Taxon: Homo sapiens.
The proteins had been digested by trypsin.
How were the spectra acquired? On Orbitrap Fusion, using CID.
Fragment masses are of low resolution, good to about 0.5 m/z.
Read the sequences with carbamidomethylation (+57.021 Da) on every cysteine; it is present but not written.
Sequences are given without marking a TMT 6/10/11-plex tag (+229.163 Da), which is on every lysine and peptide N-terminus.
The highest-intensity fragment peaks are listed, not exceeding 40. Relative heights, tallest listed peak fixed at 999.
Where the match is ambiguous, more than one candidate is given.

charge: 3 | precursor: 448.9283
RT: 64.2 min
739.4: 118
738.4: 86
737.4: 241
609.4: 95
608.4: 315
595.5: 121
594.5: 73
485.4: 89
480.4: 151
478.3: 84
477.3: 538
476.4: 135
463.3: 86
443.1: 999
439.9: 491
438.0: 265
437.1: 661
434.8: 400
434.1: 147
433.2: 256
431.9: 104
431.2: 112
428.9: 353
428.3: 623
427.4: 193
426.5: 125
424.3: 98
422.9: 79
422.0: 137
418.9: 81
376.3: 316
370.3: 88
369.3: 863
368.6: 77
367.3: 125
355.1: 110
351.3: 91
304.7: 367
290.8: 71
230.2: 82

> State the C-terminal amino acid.
Lysine, written K.

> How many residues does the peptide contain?
Peptide length = 7 residues.

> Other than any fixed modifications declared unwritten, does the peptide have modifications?
No modifications to list.

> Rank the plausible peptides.
1. HLQEMTK | confident, 99%

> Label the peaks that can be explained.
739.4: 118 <unknown>
738.4: 86 <unknown>
737.4: 241 <y4 or b4>
609.4: 95 <unknown>
608.4: 315 <y3 or b3>
595.5: 121 <unknown>
594.5: 73 <unknown>
485.4: 89 <b6(2+)>
480.4: 151 <b2>
478.3: 84 <y2 isotope>
477.3: 538 <y2>
476.4: 135 <b6-18(2+)>
463.3: 86 <unknown>
443.1: 999 <prec-18(3+)>
439.9: 491 <unknown>
438.0: 265 <unknown>
437.1: 661 <unknown>
434.8: 400 <b5(2+)>
434.1: 147 <unknown>
433.2: 256 <y5(2+)>
431.9: 104 <unknown>
431.2: 112 <unknown>
428.9: 353 <unknown>
428.3: 623 <unknown>
427.4: 193 <unknown>
426.5: 125 <unknown>
424.3: 98 <unknown>
422.9: 79 <unknown>
422.0: 137 <unknown>
418.9: 81 <unknown>
376.3: 316 <y1>
370.3: 88 <unknown>
369.3: 863 <y4(2+) or b4(2+)>
368.6: 77 <unknown>
367.3: 125 <b1>
355.1: 110 <unknown>
351.3: 91 <unknown>
304.7: 367 <b3(2+) or y3(2+)>
290.8: 71 <unknown>
230.2: 82 <unknown>

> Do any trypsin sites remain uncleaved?
No missed cleavages.

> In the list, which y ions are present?
y1, y2 and y5.